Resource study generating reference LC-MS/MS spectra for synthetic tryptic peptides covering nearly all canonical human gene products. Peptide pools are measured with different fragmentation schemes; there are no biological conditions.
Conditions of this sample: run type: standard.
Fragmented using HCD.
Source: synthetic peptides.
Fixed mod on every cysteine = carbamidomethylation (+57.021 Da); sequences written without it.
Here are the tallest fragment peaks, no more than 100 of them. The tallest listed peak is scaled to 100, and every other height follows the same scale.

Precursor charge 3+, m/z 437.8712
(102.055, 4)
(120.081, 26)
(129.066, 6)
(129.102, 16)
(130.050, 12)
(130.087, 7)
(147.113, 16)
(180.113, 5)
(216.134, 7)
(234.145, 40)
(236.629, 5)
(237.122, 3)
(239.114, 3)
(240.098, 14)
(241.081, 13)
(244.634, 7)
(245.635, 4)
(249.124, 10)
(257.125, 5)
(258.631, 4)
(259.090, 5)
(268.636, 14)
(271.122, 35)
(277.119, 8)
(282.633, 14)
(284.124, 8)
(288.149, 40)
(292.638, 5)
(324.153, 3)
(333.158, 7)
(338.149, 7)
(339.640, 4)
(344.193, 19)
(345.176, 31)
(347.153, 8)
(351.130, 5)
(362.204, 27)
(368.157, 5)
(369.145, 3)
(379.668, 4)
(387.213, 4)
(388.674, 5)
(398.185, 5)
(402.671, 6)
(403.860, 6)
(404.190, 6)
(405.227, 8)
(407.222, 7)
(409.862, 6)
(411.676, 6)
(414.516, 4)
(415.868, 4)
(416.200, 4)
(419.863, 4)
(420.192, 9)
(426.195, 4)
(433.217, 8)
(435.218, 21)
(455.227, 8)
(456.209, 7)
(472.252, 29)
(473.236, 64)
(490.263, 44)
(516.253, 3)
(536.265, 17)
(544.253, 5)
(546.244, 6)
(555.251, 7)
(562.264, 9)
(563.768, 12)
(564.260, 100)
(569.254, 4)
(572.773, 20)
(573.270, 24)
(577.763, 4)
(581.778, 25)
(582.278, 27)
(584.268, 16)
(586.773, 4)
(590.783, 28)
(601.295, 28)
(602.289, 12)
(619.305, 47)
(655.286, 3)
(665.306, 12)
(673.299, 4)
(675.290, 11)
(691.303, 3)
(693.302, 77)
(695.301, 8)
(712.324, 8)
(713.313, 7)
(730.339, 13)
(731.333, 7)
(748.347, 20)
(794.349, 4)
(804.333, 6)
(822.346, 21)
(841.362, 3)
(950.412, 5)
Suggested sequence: MRFEEEQQSK
ID confidence: 0.99
Other candidates: n/a
PTMs: none
Share of listed intensity explained: 74%
Bond coverage: 9 of 9
Residues the ladder does not order: none
Marked peaks: imm(E) (102.055); imm(F) (120.081); y1-H2O (129.102); y1-NH3 (130.087); y1 (147.113); y2-H2O (216.134); y2 (234.145); y4-H2O++ (236.629); y4-NH3++ (237.122); int(EE-H2O) (241.081); y4++ (245.635); int(FE-CO) (249.124); int(QQ) (257.125); int(EE) (259.090); b2-NH3 (271.122); int(FE) (277.119); b4++ (282.633); b2 (288.149); b5-H2O++ (338.149); y3-H2O (344.193); y3-NH3 (345.176); b5++ (347.153); y3 (362.204); b6-H2O++ (402.671); a3 (407.222); b6++ (411.676); int(RFE) (433.217); b3 (435.218); y4-H2O (472.252); y4-NH3 (473.236); y4 (490.263); a4 (536.265); b4-H2O (546.244); int(RFEE) (562.264); b4 (564.260); y9-H2O++ (581.778); y9-H2O++ isotope (582.278); y9++ (590.783); y5-H2O (601.295); y5 (619.305); a5 (665.306); b5-H2O (675.290); b5 (693.302); y6-H2O (730.339); y6 (748.347); a6 (794.349); b6-H2O (804.333); b6 (822.346); b7 (950.412)